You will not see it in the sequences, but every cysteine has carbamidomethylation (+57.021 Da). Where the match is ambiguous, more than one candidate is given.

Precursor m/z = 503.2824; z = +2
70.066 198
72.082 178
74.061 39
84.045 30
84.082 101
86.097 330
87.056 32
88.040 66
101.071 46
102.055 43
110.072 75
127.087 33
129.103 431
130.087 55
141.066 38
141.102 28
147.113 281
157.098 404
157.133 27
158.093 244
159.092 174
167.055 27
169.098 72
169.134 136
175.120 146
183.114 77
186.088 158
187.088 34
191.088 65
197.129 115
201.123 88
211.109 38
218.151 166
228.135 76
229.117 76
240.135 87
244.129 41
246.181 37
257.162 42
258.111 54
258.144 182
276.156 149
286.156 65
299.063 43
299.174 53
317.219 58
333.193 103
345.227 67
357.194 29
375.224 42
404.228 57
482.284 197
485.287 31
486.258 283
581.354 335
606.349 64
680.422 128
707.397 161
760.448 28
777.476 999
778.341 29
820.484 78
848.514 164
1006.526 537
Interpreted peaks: y1 = 147.11, y2 = 246.18, y6 = 606.35, y7 = 707.40, y8 = 820.48, b2 = 186.09, b3 = 299.17, y1-18 = 129.10, y1-17 = 130.09, a1 = 87.06, a2 = 158.09, Imm-V = 72.08, Imm-T = 74.06, Imm-K-17 = 84.08, Imm-L/I = 86.10
Peptide: NALTSATTVK
Chance of being right: 0.99
Alternative assignments: none
Mods: none
Formula: C42H76N12O16
Calculated monoisotopic mass: 1004.5502 Da
Precursor error: +0.0 ppm
Cleavages seen: 5 of 9
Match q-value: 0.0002
Residues whose order the peaks leave open: N1-A2, S5-T8

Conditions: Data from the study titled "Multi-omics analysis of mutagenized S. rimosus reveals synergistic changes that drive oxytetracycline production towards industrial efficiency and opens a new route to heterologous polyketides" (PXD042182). The sample under study is from Streptomyces rimosus subsp. rimosus. Experimental condition: material: cells. The proteins had been digested by trypsin. Mass spectrometer: Q Exactive HF. Fragments with a clear isotope pattern were recalculated as singly charged ions.